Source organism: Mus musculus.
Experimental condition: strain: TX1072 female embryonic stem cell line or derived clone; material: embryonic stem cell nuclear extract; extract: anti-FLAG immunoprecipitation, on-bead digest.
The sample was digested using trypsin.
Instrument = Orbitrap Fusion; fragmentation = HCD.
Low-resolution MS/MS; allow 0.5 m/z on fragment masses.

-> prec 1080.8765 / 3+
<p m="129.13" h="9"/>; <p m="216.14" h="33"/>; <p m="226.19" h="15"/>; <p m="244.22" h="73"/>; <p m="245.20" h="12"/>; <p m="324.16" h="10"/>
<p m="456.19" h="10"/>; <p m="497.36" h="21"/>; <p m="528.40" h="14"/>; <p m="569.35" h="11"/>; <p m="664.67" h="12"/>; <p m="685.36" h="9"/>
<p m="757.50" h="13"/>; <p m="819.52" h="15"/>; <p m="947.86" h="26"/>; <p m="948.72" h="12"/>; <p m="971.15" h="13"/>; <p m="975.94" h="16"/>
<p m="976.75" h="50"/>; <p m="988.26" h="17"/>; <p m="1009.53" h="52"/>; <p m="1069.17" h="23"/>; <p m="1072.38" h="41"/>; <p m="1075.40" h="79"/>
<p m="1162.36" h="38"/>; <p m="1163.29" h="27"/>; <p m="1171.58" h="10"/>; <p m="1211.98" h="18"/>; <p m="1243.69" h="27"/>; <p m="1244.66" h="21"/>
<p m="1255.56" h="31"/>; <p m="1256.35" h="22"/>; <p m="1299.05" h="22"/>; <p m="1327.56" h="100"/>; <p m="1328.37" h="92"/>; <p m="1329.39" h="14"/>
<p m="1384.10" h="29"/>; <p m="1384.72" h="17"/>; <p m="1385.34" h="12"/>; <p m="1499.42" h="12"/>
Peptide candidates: no peptide assigned
Measured neutral mass: 3239.608 Da